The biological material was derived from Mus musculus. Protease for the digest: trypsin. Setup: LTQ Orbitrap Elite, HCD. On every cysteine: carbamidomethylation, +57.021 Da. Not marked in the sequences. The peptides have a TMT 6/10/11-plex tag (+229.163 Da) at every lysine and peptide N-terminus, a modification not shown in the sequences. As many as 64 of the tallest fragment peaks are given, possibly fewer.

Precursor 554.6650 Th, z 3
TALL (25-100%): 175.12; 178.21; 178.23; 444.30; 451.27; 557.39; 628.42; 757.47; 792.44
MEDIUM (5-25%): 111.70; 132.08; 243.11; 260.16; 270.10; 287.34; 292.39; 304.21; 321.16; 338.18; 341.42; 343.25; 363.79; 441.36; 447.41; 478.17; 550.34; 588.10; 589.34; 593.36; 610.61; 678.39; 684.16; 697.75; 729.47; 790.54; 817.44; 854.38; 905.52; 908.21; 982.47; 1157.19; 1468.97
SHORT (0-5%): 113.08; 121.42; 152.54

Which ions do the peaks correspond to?
757.47 b5+, 628.42 b4+, 557.39 b3+, 444.30 b2+, 792.44 y6+, 451.27 y3+, 175.12 y1+, 729.47 a5+, 338.18 y2+, 550.34 y4+, 678.39 y5+, 343.25 b1+, 321.16 y2-NH3+, 905.52 y7+, 243.11 int(NQ)

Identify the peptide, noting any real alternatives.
{"LTLAELNQVLYR": 0.99}

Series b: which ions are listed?
b1, b2, b3, b4 and b5.

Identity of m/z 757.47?
mz=757.47; ion=b5+; description=the first 5 residues (LTLAE), charge 1+